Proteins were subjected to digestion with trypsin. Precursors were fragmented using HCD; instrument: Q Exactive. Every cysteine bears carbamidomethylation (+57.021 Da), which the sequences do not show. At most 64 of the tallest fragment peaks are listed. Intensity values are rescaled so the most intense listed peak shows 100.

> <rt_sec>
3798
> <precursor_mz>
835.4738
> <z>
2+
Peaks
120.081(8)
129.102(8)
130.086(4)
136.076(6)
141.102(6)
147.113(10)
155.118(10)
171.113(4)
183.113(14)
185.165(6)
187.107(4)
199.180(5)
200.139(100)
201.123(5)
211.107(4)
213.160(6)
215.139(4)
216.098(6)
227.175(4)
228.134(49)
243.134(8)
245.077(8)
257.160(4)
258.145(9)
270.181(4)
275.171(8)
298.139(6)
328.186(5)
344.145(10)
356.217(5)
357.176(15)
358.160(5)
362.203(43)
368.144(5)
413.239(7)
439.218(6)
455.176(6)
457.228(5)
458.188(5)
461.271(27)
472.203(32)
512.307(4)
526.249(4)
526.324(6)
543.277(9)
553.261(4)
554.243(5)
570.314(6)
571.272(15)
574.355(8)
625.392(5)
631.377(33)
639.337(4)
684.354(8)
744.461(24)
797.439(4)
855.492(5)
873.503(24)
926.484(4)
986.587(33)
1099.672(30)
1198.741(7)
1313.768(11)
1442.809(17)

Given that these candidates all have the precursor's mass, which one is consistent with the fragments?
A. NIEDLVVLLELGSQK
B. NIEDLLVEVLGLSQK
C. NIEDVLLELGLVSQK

Answer: C (NIEDVLLELGLVSQK). b and y ions matched in the spectrum: 11 for A, 13 for B and 20 for C.

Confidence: 99%
Annotation: 129.102 -> y1-H2O | 130.086 -> y1-NH3 | 147.113 -> y1 | 171.113 -> int LG | 185.165 -> int VL-CO | 187.107 -> int VS | 199.180 -> int LL-CO | 200.139 -> a2 | 211.107 -> b2-NH3 | 213.160 -> int VL | 215.139 -> int IE-CO | 216.098 -> int SQ | 227.175 -> int LL | 228.134 -> b2 | 243.134 -> int IE | 245.077 -> int ED | 257.160 -> y2-H2O | 258.145 -> y2-NH3 | 270.181 -> int GLV | 275.171 -> y2 | 328.186 -> int DVL | 344.145 -> int EDV | 356.217 -> int LLE | 357.176 -> b3 | 358.160 -> int IED | 362.203 -> y3 | 413.239 -> int LELG | 455.176 -> b4-NH3 | 457.228 -> int IEDV | 461.271 -> y4 | 472.203 -> b4 | 543.277 -> a5 | 553.261 -> b5-H2O | 554.243 -> b5-NH3 | 571.272 -> b5 | 574.355 -> y5 | 631.377 -> y6 | 684.354 -> b6 | 744.461 -> y7 | 797.439 -> b7 | 855.492 -> y8-H2O | 873.503 -> y8 | 926.484 -> b8 | 986.587 -> y9 | 1099.672 -> y10 | 1198.741 -> y11 | 1313.768 -> y12 | 1442.809 -> y13